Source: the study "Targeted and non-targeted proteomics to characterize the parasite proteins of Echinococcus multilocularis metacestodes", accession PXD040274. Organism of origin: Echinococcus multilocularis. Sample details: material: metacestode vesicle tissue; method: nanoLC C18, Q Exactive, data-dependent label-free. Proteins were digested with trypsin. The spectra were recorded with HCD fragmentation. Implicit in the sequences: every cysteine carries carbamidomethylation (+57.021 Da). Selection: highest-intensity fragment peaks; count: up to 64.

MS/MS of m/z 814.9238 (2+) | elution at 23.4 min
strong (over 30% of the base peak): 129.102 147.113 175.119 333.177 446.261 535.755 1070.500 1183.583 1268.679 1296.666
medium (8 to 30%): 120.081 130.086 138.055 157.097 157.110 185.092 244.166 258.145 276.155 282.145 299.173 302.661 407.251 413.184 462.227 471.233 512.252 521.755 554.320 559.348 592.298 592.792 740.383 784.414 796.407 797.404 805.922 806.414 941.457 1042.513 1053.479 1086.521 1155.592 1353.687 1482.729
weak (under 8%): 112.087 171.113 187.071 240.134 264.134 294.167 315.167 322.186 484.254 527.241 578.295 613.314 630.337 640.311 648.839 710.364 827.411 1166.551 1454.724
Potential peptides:
* RHIFGESNELIGEK, 99%
Molecular formula: C71H113N21O23
Monoisotopic mass: 1627.8318 Da
Error: +0.8 ppm
Intensity explained: 74%
Cleavages seen: 11 of 13
Protein: Triosephosphate isomerase (EmuJ_000416400, A0A068XX27)
Protein positions: 98-111
Order not shown by the fragments: R1-H2, G5-E6
Labelled peaks: imm. R-NH3 = 112.087, imm. F = 120.081, y1-H2O = 129.102, y1-NH3 = 130.086, y1 = 147.113, int(IG) = 171.113, int(GE) = 187.071, y2-H2O = 258.145, y2 = 276.155, b2 = 294.167, y3-H2O = 315.167, y3 = 333.177, b3 = 407.251, y4 = 446.261, b8-H2O 2+ = 462.227, b8 2+ = 471.233, b9-NH3 2+ = 527.241, b9 2+ = 535.755, b4 = 554.320, y5 = 559.348, b10 2+ = 592.298, b11 2+ = 648.839, b6 = 740.383, y7-H2O = 784.414, parent-H2O 2+ = 805.922, parent-NH3 2+ = 806.414, b7 = 827.411, b8 = 941.457, a9 = 1042.513, b9-NH3 = 1053.479, b9 = 1070.500, a10 = 1155.592, b10-NH3 = 1166.551, b10 = 1183.583, a11 = 1268.679, b11 = 1296.666, b12 = 1353.687, y13-H2O = 1454.724, b13 = 1482.729